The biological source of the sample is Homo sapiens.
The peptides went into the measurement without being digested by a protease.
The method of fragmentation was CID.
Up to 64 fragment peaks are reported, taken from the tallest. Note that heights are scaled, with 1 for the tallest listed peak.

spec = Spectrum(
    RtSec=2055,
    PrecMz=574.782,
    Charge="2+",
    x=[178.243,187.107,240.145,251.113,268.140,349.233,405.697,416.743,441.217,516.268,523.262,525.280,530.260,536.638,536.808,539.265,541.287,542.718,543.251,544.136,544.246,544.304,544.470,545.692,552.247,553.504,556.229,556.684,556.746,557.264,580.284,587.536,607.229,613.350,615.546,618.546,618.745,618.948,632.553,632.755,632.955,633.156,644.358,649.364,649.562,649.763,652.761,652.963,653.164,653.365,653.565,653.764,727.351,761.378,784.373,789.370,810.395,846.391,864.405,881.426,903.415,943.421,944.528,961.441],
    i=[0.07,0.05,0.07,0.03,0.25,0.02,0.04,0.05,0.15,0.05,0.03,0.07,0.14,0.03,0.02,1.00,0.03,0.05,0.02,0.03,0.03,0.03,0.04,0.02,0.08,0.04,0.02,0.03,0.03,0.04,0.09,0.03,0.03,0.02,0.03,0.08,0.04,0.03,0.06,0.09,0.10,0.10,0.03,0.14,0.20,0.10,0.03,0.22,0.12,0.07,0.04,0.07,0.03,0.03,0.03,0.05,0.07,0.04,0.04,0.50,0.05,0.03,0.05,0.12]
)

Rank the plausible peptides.
[Gln->pyro-Glu]-QRPGFGYGGRA
Estimated confidence: firm, 99%

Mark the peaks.
* 523.262 = y5
* 580.284 = y6
* 727.351 = y7
* 784.373 = y8
* 881.426 = y9
* 441.217 = y9++
* 268.140 = b2
* 789.370 = b7
* 846.391 = b8
* 903.415 = b9
* 530.260 = b10++
* 864.405 = y9-NH3
* 251.113 = b2-NH3
* 240.145 = a2
* 761.378 = a7

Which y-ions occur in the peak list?
y5, y6, y7, y8 and y9.

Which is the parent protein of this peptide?
Myelin basic protein (MBP, P02686), residues 255 to 265.

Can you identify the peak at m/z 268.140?
m/z 268.140 represents b2, namely the first 2 residues (QR), charge 1+.

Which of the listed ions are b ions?
b2, b7, b8, b9 and b10.